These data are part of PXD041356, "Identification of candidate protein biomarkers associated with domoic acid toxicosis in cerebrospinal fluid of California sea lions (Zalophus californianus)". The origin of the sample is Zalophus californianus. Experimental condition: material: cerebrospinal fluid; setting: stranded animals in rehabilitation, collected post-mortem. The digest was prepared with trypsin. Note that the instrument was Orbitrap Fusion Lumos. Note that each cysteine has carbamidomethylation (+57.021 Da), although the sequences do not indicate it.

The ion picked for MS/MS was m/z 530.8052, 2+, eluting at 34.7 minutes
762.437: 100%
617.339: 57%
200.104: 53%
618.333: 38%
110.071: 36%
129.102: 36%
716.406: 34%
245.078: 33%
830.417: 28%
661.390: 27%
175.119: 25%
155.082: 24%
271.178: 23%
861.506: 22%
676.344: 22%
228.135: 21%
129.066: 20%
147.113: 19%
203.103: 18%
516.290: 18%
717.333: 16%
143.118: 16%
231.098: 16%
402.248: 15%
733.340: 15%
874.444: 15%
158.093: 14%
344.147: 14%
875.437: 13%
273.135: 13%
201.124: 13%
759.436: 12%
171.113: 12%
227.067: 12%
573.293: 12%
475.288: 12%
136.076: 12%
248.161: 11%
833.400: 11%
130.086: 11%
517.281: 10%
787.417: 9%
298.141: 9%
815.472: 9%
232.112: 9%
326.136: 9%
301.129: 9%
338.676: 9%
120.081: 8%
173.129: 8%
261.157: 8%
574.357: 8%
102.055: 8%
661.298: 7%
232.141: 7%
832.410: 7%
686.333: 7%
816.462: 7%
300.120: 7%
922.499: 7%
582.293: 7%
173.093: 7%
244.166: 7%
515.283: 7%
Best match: AGAVTSVNLTK
Reliability: very high
PTMs: none | Elemental formula: C45H81N13O16 | Monoisotopic mass: 1059.5924 Da | Intensity explained: 31% | Cleavages seen: 8 of 10 | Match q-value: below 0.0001 | Taxon: Zalophus californianus | Precursor neutral mass: 1059.596 Da | Order not fixed by the main ion series: A1-G2, N8-L9
Peak identities:
129.07  b2
129.10  y1-H2O
130.09  y1-NH3
147.11  y1
200.10  b3
228.14  internal GAV
248.16  y2
475.29  y4
574.36  y5
661.39  y6
762.44  y7
861.51  y8